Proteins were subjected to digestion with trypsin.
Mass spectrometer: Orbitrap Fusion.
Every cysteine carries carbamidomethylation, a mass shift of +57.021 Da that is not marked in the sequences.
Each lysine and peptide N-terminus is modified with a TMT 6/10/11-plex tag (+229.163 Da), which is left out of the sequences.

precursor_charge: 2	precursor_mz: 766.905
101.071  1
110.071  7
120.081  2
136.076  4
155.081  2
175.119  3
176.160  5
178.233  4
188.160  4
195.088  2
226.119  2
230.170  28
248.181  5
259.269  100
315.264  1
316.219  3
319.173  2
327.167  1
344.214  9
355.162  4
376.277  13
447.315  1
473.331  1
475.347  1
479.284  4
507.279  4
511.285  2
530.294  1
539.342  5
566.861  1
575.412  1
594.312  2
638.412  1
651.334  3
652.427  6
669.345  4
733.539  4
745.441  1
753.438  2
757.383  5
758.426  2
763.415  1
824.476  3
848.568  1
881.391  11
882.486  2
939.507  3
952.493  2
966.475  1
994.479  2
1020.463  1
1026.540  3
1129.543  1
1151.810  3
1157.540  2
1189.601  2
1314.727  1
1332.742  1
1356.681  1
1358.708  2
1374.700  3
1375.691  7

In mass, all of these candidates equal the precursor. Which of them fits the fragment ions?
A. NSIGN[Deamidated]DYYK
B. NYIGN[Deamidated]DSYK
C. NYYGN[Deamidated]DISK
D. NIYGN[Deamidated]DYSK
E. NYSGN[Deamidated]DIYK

E (NYSGN[Deamidated]DIYK).

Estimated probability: 0.90
Ions assigned: 136.076 [immonium Y], 230.170 [intact tag], 316.219 [a1], 344.214 [b1], 376.277 [y1], 479.284 [a2], 507.279 [b2], 539.342 [y2], 594.312 [b3], 651.334 [b4], 652.427 [y3], 881.391 [b6], 882.486 [y5], 939.507 [y6], 966.475 [a7], 994.479 [b7], 1026.540 [y7], 1129.543 [a8], 1157.540 [b8], 1189.601 [y8]